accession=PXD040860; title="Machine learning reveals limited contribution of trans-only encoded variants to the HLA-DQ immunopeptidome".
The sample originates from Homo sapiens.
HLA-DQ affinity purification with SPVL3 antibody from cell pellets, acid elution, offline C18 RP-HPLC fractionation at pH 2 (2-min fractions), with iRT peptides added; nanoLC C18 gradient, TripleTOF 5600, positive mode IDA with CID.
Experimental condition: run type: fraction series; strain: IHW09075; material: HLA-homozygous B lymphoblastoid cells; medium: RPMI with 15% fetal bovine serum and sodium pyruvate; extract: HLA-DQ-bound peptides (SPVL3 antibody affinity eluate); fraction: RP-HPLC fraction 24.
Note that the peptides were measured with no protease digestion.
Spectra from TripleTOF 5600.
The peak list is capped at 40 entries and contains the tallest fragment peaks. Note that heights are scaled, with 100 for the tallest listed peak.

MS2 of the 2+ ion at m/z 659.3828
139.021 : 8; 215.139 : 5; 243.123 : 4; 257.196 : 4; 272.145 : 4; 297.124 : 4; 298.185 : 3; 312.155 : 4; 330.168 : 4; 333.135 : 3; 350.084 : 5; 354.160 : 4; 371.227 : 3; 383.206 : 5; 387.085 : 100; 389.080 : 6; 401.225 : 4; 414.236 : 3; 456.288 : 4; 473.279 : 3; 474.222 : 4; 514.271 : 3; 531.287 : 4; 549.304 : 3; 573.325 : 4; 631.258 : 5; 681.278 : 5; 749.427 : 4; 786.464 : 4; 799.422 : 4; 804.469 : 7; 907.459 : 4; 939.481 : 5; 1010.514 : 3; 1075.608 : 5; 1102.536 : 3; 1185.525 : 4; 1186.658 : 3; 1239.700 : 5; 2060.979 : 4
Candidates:
* LESAIAIATGKML (prob. 90%)
Theoretical neutral mass: 1316.7374 Da
Mass error: +10.4 ppm
Matched intensity: 18%
Bonds covered: 5 of 12
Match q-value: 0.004
Protein: Pro-cathepsin H (CTSH, P09668)
Taxon: Homo sapiens
Explained peaks: a2 at 215.14, b3-H2O at 312.16, b3 at 330.17, b4-H2O at 383.21, b5 at 514.27, y5-H2O at 531.29, y5 at 549.30, y8-H2O at 786.46, y8 at 804.47, y11 at 1075.61, b12 at 1186.66